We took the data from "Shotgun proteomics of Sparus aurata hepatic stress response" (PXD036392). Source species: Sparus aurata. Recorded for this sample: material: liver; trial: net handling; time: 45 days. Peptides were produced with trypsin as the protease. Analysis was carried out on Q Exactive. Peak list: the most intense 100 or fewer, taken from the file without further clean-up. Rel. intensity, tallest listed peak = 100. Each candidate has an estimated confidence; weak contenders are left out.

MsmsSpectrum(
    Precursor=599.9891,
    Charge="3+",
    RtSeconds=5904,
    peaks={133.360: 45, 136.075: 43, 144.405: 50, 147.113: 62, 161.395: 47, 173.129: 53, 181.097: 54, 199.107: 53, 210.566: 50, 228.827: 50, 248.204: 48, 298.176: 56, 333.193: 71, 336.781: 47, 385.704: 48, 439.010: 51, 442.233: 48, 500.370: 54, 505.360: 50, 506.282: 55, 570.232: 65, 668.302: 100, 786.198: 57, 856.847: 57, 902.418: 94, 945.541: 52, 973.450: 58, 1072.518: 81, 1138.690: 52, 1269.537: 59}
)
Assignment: LPTVTTIVAPHGYDWK, 0.90
Modifications: none
Molecular formula: C85H128N20O23
Theoretical neutral mass: 1796.9461 Da
Precursor mass error: -0.4 ppm
Explained intensity: 37%
Bonds covered: 6 of 15
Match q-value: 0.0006
Organism: Sparus aurata
Measured neutral mass: 1796.945 Da
Order not shown by the fragments: L1-I7, P10-H11, G12-D14
Assignments: {"136.075": "imm. Y", "147.113": "y1", "298.176": "PTV internal", "333.193": "y2", "570.232": "PHGYD internal", "668.302": "y5", "902.418": "y7", "973.450": "y8", "1072.518": "y9"}